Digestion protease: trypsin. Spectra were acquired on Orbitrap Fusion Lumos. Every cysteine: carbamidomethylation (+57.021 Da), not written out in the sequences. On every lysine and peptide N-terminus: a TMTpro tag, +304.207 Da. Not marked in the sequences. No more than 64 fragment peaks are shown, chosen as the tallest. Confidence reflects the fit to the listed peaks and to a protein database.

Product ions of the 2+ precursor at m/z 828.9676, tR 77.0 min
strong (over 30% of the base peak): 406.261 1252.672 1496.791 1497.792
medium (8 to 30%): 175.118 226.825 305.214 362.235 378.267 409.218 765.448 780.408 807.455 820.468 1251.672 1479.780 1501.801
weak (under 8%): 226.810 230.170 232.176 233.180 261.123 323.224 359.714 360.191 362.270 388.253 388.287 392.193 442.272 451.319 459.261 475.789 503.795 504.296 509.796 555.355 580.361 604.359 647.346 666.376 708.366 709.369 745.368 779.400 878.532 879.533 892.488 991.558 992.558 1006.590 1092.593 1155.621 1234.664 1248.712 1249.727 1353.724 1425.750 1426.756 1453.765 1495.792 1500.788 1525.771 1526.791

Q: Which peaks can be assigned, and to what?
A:
b1: 406.261
y11: 1251.672
a1: 378.267
cleaved tag: 305.214
y3: 409.218
b4: 765.448
y1: 175.118
y7: 779.400
y8: 892.488
y9 isotope: 992.558
int. PYV: 360.191
b3: 666.376
y9: 991.558
b7: 1006.590
y6: 708.366
y3-NH3: 392.193
b9: 1248.712
b5: 878.532

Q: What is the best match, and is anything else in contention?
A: TPYVIAGLEYAR
Certainty: almost certain, 99%
Other possibilities: n/a

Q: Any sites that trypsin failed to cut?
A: No missed cleavages.

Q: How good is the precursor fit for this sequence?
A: Error in ppm: -0.1 (calculated m/z 828.9677).

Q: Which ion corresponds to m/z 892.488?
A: The peak at m/z 892.488 is y8: the last 8 residues (IAGLEYAR), charge 1+.

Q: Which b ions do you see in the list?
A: b1, b3, b4, b5, b7 and b9.